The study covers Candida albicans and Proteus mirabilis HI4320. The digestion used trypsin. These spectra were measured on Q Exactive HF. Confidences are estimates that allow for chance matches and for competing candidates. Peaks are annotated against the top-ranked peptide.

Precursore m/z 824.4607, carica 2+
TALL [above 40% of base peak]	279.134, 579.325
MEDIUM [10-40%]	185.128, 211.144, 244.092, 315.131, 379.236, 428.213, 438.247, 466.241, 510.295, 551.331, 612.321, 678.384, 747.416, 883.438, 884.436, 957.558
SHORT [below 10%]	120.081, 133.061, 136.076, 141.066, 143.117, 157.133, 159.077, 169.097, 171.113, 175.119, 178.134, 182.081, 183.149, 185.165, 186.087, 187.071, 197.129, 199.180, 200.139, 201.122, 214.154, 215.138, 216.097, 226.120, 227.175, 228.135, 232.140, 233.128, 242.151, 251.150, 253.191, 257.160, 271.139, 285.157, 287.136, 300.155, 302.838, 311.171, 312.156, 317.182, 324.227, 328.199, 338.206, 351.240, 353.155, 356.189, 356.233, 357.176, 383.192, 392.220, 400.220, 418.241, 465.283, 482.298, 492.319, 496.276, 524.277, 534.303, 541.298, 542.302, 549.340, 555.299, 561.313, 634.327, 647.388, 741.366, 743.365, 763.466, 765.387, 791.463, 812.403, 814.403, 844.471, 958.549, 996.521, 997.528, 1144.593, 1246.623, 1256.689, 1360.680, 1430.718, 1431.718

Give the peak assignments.
182.081  y1
279.134  y2
392.220  y3
201.122  b2
466.241  b4
579.325  b5
747.416  b7
844.471  b8
957.558  b9
1256.689  b12
311.171  b3-H2O
312.156  b3-NH3
561.313  b5-H2O
438.247  a4
551.331  a5
300.155  IGE internal
324.227  PLI internal
353.155  SQH internal
379.236  IPAP internal
492.319  PAPLI internal
510.295  PLIGE internal
549.340  PAPLIG internal
136.076  immonium Y

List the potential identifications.
LSQHIPAPLIGEIPY
Certainty: very high, 99%
Alternatives: n/a

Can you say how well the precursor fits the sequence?
With a calculated m/z of 824.4589, the error comes to +2.2 ppm.

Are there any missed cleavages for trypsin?
Zero missed sites.

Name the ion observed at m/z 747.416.
m/z 747.416: b7, the first 7 residues (LSQHIPA), charge 1+.

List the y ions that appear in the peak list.
y1, y2 and y3.